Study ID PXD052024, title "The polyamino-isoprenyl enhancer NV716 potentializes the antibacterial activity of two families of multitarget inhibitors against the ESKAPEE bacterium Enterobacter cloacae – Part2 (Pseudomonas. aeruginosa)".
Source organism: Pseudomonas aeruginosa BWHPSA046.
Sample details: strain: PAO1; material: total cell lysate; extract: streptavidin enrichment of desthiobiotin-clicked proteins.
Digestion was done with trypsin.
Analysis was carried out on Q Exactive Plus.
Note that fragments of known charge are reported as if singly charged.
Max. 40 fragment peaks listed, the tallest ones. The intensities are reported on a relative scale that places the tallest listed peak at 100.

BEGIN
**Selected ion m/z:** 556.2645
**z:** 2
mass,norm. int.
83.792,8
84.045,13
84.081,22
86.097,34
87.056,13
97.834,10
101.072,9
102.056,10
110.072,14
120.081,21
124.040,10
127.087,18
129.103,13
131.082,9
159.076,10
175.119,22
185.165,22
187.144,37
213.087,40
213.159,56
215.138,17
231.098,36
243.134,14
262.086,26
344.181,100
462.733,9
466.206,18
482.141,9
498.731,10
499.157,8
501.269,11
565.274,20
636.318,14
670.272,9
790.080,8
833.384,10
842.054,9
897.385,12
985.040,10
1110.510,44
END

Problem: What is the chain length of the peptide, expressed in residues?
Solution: Residues: 10.

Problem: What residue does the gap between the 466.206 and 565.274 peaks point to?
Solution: The spacing comes out at 99.068. That corresponds to valine (V), residue mass 99.068.

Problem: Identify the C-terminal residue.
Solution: R (arginine).

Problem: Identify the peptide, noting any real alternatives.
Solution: TLNM(+15.99)AVSGM(+15.99)R 99%

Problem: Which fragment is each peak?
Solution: 86.097 = imm(L/I), 87.056 = imm(N), 175.119 = y1, 187.144 = a2, 215.138 = b2, 466.206 = y4, 565.274 = y5, 636.318 = y6, 897.385 = y8